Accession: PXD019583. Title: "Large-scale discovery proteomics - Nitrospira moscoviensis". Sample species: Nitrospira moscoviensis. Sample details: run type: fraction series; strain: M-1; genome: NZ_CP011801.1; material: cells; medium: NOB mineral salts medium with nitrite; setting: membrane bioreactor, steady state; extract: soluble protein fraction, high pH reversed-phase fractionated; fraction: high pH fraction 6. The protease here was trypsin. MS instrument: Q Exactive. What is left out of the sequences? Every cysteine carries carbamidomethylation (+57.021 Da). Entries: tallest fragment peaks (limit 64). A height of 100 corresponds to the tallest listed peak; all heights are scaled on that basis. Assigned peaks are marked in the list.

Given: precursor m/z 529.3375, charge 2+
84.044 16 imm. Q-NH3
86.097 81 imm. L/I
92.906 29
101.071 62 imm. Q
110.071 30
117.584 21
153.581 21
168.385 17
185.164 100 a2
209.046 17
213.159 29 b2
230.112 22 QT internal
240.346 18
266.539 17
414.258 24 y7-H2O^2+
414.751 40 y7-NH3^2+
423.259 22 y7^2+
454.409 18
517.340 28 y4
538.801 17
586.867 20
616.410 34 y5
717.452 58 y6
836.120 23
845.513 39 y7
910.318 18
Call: VLQTVITRK [99%]
Modified residues: none | Formula: C47H88N14O13 | Calculated monoisotopic mass: 1056.6655 Da | Precursor mass error: -4.8 ppm | Protein: BFN domain-containing protein (NITMOv2_3708, A0A0K2GGL2) | Observed mass: 1056.660 Da